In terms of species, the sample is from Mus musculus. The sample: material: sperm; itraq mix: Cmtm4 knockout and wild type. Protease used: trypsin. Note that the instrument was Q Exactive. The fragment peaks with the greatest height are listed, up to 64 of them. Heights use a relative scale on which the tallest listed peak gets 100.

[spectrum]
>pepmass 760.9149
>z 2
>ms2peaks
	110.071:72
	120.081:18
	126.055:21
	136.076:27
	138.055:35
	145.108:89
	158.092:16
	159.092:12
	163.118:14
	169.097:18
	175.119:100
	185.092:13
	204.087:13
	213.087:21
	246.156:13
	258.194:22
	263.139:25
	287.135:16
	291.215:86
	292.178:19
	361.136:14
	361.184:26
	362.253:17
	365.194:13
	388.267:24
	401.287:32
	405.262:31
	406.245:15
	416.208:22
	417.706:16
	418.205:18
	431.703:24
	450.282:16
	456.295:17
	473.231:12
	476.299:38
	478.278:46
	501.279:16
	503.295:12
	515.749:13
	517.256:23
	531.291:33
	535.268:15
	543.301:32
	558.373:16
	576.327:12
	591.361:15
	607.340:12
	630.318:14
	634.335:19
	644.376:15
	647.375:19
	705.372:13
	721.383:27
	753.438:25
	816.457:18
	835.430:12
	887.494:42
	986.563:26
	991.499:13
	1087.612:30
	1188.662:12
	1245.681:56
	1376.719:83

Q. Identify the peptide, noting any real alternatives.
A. (+144.10)-MGTTVATNALLER (99%)

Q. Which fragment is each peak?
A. 145.11: intact tag; 158.09: y1-NH3; 175.12: y1; 287.14: y2-NH3; 416.21: b3-H2O; 517.26: b4-H2O; 535.27: b4; 634.34: b5; 705.37: b6; 816.46: y7; 887.49: y8; 986.56: y9; 991.50: b9; 1087.61: y10; 1188.66: y11; 1245.68: y12

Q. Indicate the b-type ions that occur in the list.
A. b4, b5, b6 and b9.